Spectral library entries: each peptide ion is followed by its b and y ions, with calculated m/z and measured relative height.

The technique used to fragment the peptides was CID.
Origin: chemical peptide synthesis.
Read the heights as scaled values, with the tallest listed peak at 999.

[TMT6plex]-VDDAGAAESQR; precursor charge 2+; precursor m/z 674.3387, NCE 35
303.178	10	y2
329.239	80	b1
390.210	220	y3
444.266	330	b2
519.252	30	y4
559.292	909	b3
590.289	40	y5
630.330	100	b4
661.326	20	y6
687.351	50	b5
718.348	80	y7
758.388	190	b6
789.385	999	y8
829.425	150	b7
904.412	370	y9
958.468	330	b8
1019.439	190	y10
1045.500	40	b9
1173.558	80	b10

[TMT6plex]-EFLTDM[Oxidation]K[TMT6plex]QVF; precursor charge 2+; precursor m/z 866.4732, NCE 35
359.213	105	b1
506.281	53	b2
619.365	53	b3
720.413	53	b4
734.400	210	b8^2
783.934	683	b9^2
835.440	999	b5
897.507	158	y5
1113.581	53	y7

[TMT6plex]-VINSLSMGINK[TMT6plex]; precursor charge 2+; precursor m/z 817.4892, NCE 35
329.239	589	b1
376.276	539	y1
442.323	480	b2
490.319	559	y2
539.810	20	y8^2
556.366	390	b3
596.831	20	y9^2
603.403	150	y3
643.398	549	b4
653.374	10	y10^2
660.424	749	y4
756.482	579	b5
791.465	599	y5
843.514	430	b6
878.497	999	y6
974.554	270	b7
991.581	350	y7
1031.576	370	b8
1078.613	500	y8
1144.660	370	b9
1192.656	739	y9
1258.703	190	b10
1305.740	739	y10

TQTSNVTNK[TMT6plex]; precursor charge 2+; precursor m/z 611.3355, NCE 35
230.114	140	b2
331.161	90	b3
376.276	180	y1
402.742	10	y5^2
418.193	20	b4
490.319	250	y2
496.782	200	y7^2
532.236	60	b5
560.812	50	y8^2
591.366	999	y3
631.305	270	b6
690.435	150	y4
732.352	60	b7
804.478	120	y5
846.395	60	b8
891.510	190	y6
992.557	350	y7

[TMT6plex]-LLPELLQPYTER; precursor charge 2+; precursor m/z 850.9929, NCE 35
343.254	270	b1
456.338	350	b2
665.325	130	y5
682.434	90	b4
793.384	50	y6
795.518	80	b5
906.468	70	y7
908.602	90	b6
1019.552	130	y8
1036.660	220	b7
1148.595	30	y9
1245.647	999	y10
1296.776	20	b9
1358.731	230	y11
1526.867	50	b11

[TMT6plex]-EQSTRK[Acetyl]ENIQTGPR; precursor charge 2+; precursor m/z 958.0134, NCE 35
329.193	40	y3
359.213	80	b1
430.241	40	y4
487.271	80	b2
542.791	10	y9^2
558.299	60	y5
565.804	30	b7^2
574.303	60	b3
620.841	20	y10^2
622.825	80	b8^2
671.383	120	y6
675.351	50	b4
679.367	60	b9^2
714.881	70	y12^2
743.397	190	b10^2
778.911	999	y13^2
785.426	569	y7
793.920	110	b11^2
822.431	160	b12^2
831.452	140	b5
870.958	250	b13^2
914.469	190	y8
1001.558	50	b6
1084.575	200	y9
1130.600	330	b7
1240.676	20	y10
1244.643	80	b8
1341.723	40	y11
1357.727	90	b9
1485.786	100	b10
1556.814	10	y13
1586.834	40	b11
1643.855	40	b12
1740.908	70	b13